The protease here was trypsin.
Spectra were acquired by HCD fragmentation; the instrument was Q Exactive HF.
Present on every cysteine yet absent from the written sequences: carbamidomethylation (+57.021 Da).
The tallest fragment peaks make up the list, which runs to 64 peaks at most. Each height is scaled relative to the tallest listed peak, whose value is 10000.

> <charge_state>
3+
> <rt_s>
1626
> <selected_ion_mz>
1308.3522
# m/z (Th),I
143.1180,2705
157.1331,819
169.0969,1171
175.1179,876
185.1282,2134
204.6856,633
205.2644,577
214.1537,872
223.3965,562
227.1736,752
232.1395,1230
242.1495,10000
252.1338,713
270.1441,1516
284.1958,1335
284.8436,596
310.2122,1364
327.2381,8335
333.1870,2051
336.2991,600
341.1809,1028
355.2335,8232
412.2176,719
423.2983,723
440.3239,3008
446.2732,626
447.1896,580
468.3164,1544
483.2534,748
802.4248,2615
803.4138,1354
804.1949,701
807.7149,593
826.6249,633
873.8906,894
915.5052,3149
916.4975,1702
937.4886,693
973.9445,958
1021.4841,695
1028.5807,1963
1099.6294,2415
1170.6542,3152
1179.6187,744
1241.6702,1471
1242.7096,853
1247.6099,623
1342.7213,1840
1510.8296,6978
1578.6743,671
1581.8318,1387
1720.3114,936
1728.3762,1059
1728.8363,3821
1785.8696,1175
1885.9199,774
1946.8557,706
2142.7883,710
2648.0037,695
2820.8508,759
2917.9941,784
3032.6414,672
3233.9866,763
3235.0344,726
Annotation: 175.1179 -> y1 +R, 232.1395 -> y2 +G, 333.1870 -> y3 +T, 446.2732 -> y4 +I, 802.4248 -> y7 +NNQ, 915.5052 -> y8 +L, 1028.5807 -> y9 +L, 1099.6294 -> y10 +A, 1170.6542 -> y11 +A, 1510.8296 -> y15, 1728.3762 -> y32++, 185.1282 -> b2 +LA, 242.1495 -> b3 +G, 355.2335 -> b4 +I, 468.3164 -> b5 +L, 157.1331 -> a2, 214.1537 -> a3, 327.2381 -> a4, 440.3239 -> a5, 169.0969 -> internal AP, 227.1736 -> internal IL, 252.1338 -> internal PAT-H2O, 270.1441 -> internal PAT, 284.1958 -> internal GIL, 341.1809 -> internal APAT, 412.2176 -> internal PATAA, 447.1896 -> internal PDSF, 483.2534 -> internal PATAAA
Proposed peptide: LAGILPDSFYQQATHEISLEQAPATAAALLNNQITGR (prob. 90%)
PTMs: none | Mass error: +3.1 ppm | Explained intensity: 66% | Observed mass: 3922.035 Da